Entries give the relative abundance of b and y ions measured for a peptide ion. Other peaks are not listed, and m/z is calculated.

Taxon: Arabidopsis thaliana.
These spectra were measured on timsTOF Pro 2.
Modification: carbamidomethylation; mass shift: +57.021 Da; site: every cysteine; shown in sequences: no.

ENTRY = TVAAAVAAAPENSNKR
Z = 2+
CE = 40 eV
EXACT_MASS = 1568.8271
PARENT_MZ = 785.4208
m/e	Height	Annotation
343.198	8354	b4
414.235	6196	b5
504.289	2040	y4
513.303	4626	b6
584.340	3687	b7
655.377	4666	b8
747.374	2942	y6
823.467	1960	b10
844.427	3843	y7
915.464	10000	y8
986.501	4509	y9
1057.538	3254	y10
1156.607	1372	y11
1227.644	2354	y12
1298.681	3098	y13

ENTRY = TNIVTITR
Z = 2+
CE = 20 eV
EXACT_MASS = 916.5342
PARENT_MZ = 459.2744
m/e	Height	Annotation
216.098	4316	b2
329.182	4712	b3
389.251	2522	y3
428.250	2371	b4
490.298	10000	y4
589.367	9302	y5
702.451	4377	y6
743.430	3010	b7
816.494	2615	y7

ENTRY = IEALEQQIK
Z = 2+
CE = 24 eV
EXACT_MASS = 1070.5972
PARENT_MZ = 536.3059
m/e	Height	Annotation
314.171	3643	b3
388.255	7861	y3
427.255	3989	b4
516.314	7227	y4
645.357	7515	y5
684.356	5894	b6
758.441	10000	y6
812.415	4392	b7
925.499	3584	b8
958.520	4104	y8

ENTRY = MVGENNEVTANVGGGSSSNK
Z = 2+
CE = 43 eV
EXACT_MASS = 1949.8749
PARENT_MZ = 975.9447
m/e	Height	Annotation
417.180	3000	b4
435.220	6201	y4
579.273	1700	y6
636.295	4399	y7
693.316	10000	y8
774.309	1200	b7
792.385	3301	y9
873.377	4700	b8
906.428	2949	y10
974.425	5752	b9
977.465	2050	y11
1045.462	3799	b10
1078.512	5298	y12
1177.581	3101	y13
1258.573	3149	b12
1306.623	3250	y14
1420.666	3899	y15
1534.709	3899	y16

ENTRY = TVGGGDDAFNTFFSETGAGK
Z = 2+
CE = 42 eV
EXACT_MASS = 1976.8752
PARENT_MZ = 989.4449
m/e	Height	Annotation
275.171	5459	y3
562.283	1350	y6
649.315	10000	y7
673.279	5703	b8
796.384	4050	y8
820.347	6260	b9
934.390	5151	b10
943.452	6074	y9
1035.438	552	b11
1044.500	4294	y10
1158.543	3865	y11
1491.675	3313	y14
1545.649	4111	b15